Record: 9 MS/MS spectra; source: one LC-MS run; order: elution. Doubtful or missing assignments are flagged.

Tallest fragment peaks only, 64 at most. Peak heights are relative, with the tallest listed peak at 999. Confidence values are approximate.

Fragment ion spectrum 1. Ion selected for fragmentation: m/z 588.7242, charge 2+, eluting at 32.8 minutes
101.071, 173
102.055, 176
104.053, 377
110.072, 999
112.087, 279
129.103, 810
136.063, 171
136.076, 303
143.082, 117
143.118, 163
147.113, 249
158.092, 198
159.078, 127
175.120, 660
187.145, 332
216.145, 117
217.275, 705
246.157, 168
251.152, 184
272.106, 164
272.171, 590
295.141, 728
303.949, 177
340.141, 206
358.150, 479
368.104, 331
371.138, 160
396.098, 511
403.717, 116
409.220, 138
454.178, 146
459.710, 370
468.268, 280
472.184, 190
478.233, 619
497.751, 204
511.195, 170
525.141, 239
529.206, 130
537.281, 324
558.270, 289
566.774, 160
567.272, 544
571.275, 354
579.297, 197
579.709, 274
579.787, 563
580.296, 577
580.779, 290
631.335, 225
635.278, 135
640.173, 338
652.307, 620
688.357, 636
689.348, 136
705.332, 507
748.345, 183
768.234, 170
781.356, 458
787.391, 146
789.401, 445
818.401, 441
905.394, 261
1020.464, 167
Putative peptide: C(pyrocam)DHEDQYAR
Assignment confidence: more likely than not
Annotated peaks:
| m/z | ion |
|---|---|
| 101.071 | immonium Q |
| 102.055 | immonium E |
| 110.072 | immonium H |
| 112.087 | immonium R-NH3 |
| 136.076 | immonium Y |
| 158.092 | y1-NH3 |
| 175.120 | y1 |
| 246.157 | y2 |
| 368.104 | a3 |
| 396.098 | b3 |
| 409.220 | y3 |
| 459.710 | y7++ |
| 525.141 | b4 |
| 537.281 | y4 |
| 579.709 | precursor-H2O++ |
| 635.278 | y5-NH3 |
| 640.173 | b5 |
| 652.307 | y5 |
| 768.234 | b6 |
| 781.356 | y6 |

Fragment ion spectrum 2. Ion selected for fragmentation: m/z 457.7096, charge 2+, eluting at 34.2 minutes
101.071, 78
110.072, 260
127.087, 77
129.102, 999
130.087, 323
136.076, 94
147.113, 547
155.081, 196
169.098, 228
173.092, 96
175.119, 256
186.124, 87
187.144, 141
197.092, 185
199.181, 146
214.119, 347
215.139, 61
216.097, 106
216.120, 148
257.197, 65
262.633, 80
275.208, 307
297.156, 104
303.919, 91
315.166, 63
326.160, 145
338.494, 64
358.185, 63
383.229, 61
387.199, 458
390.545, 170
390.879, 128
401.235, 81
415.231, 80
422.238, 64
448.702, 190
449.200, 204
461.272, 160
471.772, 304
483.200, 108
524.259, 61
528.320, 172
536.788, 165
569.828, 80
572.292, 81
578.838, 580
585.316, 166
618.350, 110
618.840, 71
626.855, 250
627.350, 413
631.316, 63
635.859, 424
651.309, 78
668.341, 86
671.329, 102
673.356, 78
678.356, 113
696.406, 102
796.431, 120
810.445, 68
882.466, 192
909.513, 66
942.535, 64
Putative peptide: QDFHPDR
Assignment confidence: about even
Annotated peaks:
| m/z | ion |
|---|---|
| 101.071 | a1 |
| 110.072 | immonium H |
| 175.119 | y1 |
| 216.097 | a2 |
| 262.633 | y4++ |
| 387.199 | y3 |
| 448.702 | precursor-H2O++ |
| 449.200 | precursor-NH3++ |
| 524.259 | y4 |
| 671.329 | y5 |

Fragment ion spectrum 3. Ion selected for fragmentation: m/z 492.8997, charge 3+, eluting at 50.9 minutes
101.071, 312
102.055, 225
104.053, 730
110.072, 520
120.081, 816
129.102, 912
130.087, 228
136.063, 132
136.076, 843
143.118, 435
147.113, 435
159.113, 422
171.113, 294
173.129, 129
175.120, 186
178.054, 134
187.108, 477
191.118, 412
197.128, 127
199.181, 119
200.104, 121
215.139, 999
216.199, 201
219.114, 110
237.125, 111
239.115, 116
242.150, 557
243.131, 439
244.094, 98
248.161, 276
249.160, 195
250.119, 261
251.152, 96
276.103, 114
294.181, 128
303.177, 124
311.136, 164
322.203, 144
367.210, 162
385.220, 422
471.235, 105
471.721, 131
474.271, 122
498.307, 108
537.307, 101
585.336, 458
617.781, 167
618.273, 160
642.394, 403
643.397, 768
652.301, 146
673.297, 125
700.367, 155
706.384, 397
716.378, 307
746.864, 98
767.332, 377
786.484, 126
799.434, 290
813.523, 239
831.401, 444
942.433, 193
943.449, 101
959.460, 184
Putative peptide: LESGMQN(deam)MSIHTK
Assignment confidence: almost certain
Chemical formula: C60H101N17O22S2
Precursor mass error: +1.6 ppm
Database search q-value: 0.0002
Annotated peaks:
| m/z | ion |
|---|---|
| 101.071 | immonium Q |
| 102.055 | immonium E |
| 104.053 | immonium M |
| 110.072 | immonium H |
| 129.102 | y1-H2O |
| 130.087 | y1-NH3 |
| 147.113 | y1 |
| 215.139 | a2 |
| 243.131 | b2 |
| 248.161 | y2 |
| 276.103 | internal SGM |
| 367.210 | y3-H2O |
| 385.220 | y3 |
| 471.235 | y8-H2O++ |
| 471.721 | y8-NH3++ |
| 498.307 | y4 |
| 585.336 | y5 |
| 617.781 | y11++ |
| 673.297 | y12-H2O++ |
| 716.378 | y6 |
| 831.401 | y7 |
| 942.433 | y8-NH3 |
| 959.460 | y8 |

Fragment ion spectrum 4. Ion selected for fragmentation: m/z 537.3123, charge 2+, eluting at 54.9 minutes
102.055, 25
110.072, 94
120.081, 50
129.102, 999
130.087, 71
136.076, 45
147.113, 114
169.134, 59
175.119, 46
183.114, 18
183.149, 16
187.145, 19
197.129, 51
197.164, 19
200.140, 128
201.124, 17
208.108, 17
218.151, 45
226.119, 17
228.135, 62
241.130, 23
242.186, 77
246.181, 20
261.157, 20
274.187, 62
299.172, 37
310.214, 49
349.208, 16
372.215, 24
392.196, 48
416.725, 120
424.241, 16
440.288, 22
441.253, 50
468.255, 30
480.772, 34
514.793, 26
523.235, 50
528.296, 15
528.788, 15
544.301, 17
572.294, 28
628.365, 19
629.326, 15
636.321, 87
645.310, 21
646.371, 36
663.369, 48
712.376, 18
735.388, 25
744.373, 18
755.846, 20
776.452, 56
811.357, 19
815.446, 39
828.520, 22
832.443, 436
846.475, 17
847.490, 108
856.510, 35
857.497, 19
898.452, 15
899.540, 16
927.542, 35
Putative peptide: IKPVLMMNK
Assignment confidence: highly likely
Chemical formula: C48H88N12O11S2
Precursor mass error: -3.4 ppm
Annotated peaks:
| m/z | ion |
|---|---|
| 129.102 | y1-H2O |
| 130.087 | y1-NH3 |
| 147.113 | y1 |
| 242.186 | b2 |
| 261.157 | y2 |
| 310.214 | internal PVL |
| 392.196 | y3 |
| 416.725 | y7++ |
| 441.253 | internal PVLM |
| 480.772 | y8++ |
| 523.235 | y4 |
| 572.294 | internal PVLMM |
| 636.321 | y5 |
| 735.388 | y6 |
| 832.443 | y7 |

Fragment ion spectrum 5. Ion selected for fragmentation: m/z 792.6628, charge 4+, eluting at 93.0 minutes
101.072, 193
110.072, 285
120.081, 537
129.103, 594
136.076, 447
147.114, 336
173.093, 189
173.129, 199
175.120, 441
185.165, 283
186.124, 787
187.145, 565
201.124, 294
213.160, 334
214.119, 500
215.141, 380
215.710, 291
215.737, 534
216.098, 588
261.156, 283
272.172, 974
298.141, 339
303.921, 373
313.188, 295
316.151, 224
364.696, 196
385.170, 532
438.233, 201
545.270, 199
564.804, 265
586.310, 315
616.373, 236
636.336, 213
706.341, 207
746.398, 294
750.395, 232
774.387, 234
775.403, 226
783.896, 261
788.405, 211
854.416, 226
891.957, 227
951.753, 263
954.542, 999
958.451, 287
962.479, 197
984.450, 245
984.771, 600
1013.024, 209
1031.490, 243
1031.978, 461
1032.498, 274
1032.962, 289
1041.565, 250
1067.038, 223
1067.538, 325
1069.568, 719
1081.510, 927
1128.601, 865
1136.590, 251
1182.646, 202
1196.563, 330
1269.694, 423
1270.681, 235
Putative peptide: APHKPHEVFVELNELLLDKNQEPQWR picked at isotope +1
Assignment confidence: less likely
Runners-up: APHKPHEVFVELNELLLDKN(deam)QEPQWR (less likely); APHKPHEVFVELN(deam)ELLLDKNQEPQWR (less likely); APHKPHEVFVELNELLLDKNQ(deam)EPQWR (less likely)
Annotated peaks, assuming the first:
| m/z | ion |
|---|---|
| 101.072 | immonium Q |
| 110.072 | immonium H |
| 120.081 | immonium F |
| 175.120 | y1 |
| 586.310 | y4 |
| 636.336 | b11++ |
| 750.395 | y24++++ |
| 775.403 | b20+++ |
| 891.957 | y14++ |
| 1013.024 | y16++ |
| 1041.565 | b18++ |
| 1067.538 | y8-H2O |

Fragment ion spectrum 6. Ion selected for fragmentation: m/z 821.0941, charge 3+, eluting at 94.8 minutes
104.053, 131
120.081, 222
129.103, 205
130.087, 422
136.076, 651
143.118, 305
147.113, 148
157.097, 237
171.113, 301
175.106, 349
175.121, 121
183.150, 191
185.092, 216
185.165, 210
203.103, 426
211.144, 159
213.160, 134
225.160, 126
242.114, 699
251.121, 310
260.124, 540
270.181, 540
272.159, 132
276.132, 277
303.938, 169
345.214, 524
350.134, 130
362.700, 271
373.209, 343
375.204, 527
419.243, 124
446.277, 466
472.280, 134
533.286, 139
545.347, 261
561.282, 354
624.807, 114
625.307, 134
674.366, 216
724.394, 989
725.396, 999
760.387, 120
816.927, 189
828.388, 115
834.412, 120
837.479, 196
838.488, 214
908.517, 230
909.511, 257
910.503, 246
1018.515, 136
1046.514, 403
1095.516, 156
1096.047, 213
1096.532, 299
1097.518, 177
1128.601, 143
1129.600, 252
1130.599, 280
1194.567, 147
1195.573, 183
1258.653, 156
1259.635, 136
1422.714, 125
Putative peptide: IGVVGGSDFEKLQEQLGNDVVEK picked at isotope +1
Assignment confidence: about even
Annotated peaks:
| m/z | ion |
|---|---|
| 120.081 | immonium F |
| 129.103 | y1-H2O |
| 130.087 | y1-NH3 |
| 143.118 | a2 |
| 147.113 | y1 |
| 171.113 | b2 |
| 270.181 | b3 |
| 760.387 | y7 |
| 1046.514 | y19++ |
| 1096.047 | y20++ |

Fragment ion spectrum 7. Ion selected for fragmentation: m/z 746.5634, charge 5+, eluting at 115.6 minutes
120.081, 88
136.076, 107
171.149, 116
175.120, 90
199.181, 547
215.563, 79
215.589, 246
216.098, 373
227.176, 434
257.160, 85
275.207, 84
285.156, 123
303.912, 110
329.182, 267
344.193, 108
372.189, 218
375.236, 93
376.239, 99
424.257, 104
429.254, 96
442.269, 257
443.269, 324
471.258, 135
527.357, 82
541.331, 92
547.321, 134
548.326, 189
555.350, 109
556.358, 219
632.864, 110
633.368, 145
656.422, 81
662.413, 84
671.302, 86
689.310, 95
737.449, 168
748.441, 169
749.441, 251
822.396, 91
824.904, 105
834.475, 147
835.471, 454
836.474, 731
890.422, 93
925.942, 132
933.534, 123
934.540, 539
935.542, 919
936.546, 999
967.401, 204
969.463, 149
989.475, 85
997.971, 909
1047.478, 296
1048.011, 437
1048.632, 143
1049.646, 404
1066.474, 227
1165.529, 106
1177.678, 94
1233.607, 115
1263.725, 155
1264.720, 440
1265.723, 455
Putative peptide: AGSSADTVYDVVVSGGGLVGSAMAC(cam)ALGHDIHFHDKK
Assignment confidence: highly likely
Chemical formula: C160H250N46O53S2
Precursor mass error: +2.2 ppm
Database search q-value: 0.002
Annotated peaks:
| m/z | ion |
|---|---|
| 120.081 | immonium F |
| 136.076 | immonium Y |
| 216.098 | b3 |
| 275.207 | y2 |
| 285.156 | internal GGGL |
| 671.302 | b8-H2O |
| 689.310 | b8 |
| 822.396 | y24+++ |
| 824.904 | y14++ |
| 890.422 | y15++ |
| 925.942 | y16++ |
| 967.401 | b10 |
| 969.463 | y17++ |
| 997.971 | y18++ |
| 1066.474 | b11 |
| 1165.529 | b12 |
| 1233.607 | y10 |

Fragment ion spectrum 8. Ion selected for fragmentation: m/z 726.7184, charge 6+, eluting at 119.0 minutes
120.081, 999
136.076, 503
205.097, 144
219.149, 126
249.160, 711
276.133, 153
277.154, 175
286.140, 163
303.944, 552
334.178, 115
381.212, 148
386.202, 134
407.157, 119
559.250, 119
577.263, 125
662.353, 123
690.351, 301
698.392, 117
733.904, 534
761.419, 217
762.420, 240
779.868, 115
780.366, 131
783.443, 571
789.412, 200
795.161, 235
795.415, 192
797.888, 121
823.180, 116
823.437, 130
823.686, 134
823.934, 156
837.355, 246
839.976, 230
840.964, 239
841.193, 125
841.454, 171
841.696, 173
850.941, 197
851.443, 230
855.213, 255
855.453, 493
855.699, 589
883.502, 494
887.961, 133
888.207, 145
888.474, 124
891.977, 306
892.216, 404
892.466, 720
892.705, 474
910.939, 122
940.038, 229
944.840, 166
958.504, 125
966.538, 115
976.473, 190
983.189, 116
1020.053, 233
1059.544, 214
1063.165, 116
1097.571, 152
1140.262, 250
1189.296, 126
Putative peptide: LYGADGLVFGALTEDGHIDKELC(cam)LSLVALC(cam)RPLPVTFHR picked at isotope +2
Assignment confidence: highly likely
Chemical formula: C196H310N52O56S2
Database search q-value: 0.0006
Annotated peaks:
| m/z | ion |
|---|---|
| 120.081 | immonium F |
| 136.076 | immonium Y |
| 249.160 | a2 |
| 276.133 | internal FGA |
| 277.154 | b2 |
| 286.140 | internal DGL |
| 334.178 | b3 |
| 407.157 | internal YGAD |
| 559.250 | b6-H2O |
| 577.263 | b6 |
| 662.353 | a7 |
| 690.351 | b7 |
| 698.392 | y11++ |
| 733.904 | y12++ |
| 761.419 | a8 |
| 762.420 | a8 isotope |
| 783.443 | y13++ |
| 789.412 | b8 |
| 839.976 | y14++ |
| 883.502 | y15++ |
| 940.038 | y16++ |
| 966.538 | y8 |
| 1020.053 | y17++ |
| 1059.544 | y27+++ |

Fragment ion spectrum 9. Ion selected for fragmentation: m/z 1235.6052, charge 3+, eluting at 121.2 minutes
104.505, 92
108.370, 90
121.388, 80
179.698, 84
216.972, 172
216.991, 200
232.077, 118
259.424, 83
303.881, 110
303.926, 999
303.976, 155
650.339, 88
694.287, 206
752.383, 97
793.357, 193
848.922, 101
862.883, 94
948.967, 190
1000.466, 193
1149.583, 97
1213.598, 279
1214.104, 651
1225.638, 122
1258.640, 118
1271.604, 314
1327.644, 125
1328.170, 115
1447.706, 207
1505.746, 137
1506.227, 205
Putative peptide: AC(cam)SDFLVQQLDPSN(deam)AIGIANFAEQIGC(cam)TELHQR picked at isotope +1
Assignment confidence: less likely
Runners-up: AC(cam)SDFLVQQLDPSNAIGIAN(deam)FAEQIGC(cam)TELHQR picked at isotope +1 (less likely); AC(cam)SDFLVQQLDPSNAIGIANFAEQIGC(cam)TELHQR picked at isotope +2 (less likely); AC(cam)SDFLVQQLDPSNAIGIANFAEQ(deam)IGC(cam)TELHQR picked at isotope +1 (less likely)
Annotated peaks, assuming the first:
| m/z | ion |
|---|---|
| 232.077 | b2 |
| 694.287 | b6 |
| 793.357 | b7 |
| 1000.466 | y8 |
| 1214.104 | y22++ |
| 1271.604 | y23++ |
| 1328.170 | y24++ |
| 1447.706 | y26-NH3++ |
| 1505.746 | y27++ |

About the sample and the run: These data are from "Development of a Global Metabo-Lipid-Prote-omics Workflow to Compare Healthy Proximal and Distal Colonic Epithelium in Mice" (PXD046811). Material from Mus musculus was analysed. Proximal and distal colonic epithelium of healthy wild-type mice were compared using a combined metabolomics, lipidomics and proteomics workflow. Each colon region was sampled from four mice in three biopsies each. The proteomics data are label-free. Sample details: genotype: wild type; health: healthy. Proteolysis: trypsin. Fragmentation: HCD; instrument: Q Exactive HF-X.